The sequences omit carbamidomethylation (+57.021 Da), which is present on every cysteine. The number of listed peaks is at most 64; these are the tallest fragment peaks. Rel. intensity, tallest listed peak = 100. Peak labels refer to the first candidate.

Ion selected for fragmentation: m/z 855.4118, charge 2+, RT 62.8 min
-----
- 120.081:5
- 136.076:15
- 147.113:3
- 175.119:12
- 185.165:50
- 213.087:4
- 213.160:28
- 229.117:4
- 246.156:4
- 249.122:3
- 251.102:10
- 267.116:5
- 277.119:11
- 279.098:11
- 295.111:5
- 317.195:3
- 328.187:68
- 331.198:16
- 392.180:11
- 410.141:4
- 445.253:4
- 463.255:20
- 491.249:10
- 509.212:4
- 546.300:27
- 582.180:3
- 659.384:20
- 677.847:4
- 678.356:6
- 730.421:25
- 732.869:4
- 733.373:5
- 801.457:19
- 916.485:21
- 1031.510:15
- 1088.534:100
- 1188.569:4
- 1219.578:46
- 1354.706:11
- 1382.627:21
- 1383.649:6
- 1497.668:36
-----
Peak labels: immonium Y 136.076, y1 175.119, a2 185.165, b2 213.160, internal ID 229.117, y2 246.156, internal DY-CO 251.102, internal YM-CO 267.116, internal DY 279.098, internal YM 295.111, y3 317.195, b3 328.187, internal IDY 392.180, internal DYM 410.141, y4 445.253, a4 463.255, b4 491.249, y5 546.300, y6 659.384, y7 730.421, y8 801.457, y9 916.485, y10 1031.510, y11 1088.534, y12 1219.578, y13 1382.627, y14 1497.668
Rank 1: VIDYMGDDAAITQAAR
Confidence: 0.99
Mods: none
Chemical formula: C72H116N20O26S
Precursor error: +0.0 ppm
Bonds covered: 14 of 15
Protein match: Flavin-dependent thymidylate synthase (thyX, A1B0K1)
Location: 56-71
Order taken from the database: V1-I2

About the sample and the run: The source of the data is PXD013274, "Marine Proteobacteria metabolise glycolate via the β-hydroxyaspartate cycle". The sample was prepared from Paracoccus denitrificans PD1222. Mid-exponential cells in minimal medium with succinate or glycolate; SDS lysis with heat and sonication, TCEP reduction, iodoacetamide alkylation, SP3 cleanup, trypsin digestion, C18 desalting; LC-MS/MS on Q Exactive. Recorded for this sample: strain: PD1222; material: cells; time: mid-exponential phase; extract: SDS lysate, tryptic peptides (SP3). Enzymatic digestion was performed using trypsin. For these measurements the instrument was Q Exactive.